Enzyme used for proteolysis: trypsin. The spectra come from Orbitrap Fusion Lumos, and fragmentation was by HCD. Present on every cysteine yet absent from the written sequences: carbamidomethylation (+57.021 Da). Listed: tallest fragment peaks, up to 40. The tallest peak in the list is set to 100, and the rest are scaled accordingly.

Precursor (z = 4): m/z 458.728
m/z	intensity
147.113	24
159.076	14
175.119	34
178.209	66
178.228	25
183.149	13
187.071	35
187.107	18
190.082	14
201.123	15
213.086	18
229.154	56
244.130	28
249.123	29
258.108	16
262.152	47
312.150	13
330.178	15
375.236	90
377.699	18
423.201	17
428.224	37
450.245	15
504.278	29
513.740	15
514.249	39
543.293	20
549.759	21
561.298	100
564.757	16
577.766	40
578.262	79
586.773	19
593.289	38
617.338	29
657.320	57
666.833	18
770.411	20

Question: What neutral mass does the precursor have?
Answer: The expression (m/z − 1.00728) × 4 evaluates to 1830.883 Da.

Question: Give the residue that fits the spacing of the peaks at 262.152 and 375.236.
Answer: The spacing of 113.084 matches leucine or isoleucine (L/I), whose residue mass is 113.084.

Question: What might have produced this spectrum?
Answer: QEK[GG]GGSRGEEVGELSR (prob. 99%)

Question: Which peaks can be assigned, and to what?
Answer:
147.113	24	unassigned
159.076	14	internal-GE-CO
175.119	34	y1
178.209	66	unassigned
178.228	25	unassigned
183.149	13	unassigned
187.071	35	internal-GE
187.107	18	unassigned
190.082	14	unassigned
201.123	15	internal-LS
213.086	18	unassigned
229.154	56	unassigned
244.130	28	y4-NH3++
249.123	29	unassigned
258.108	16	b2
262.152	47	y2
312.150	13	unassigned
330.178	15	unassigned
375.236	90	y3
377.699	18	unassigned
423.201	17	unassigned
428.224	37	unassigned
450.245	15	unassigned
504.278	29	y4
513.740	15	b9-NH3++
514.249	39	unassigned
543.293	20	y5-H2O
549.759	21	unassigned
561.298	100	y5
564.757	16	unassigned
577.766	40	b10-H2O++
578.262	79	b10-NH3++
586.773	19	b10++
593.289	38	unassigned
617.338	29	unassigned
657.320	57	unassigned
666.833	18	y13++
770.411	20	unassigned

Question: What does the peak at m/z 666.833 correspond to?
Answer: The peak at m/z 666.833 is y13++: the last 13 residues (GGSRGEEVGELSR), charge 2+.

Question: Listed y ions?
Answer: y1, y2, y3, y4, y5 and y13.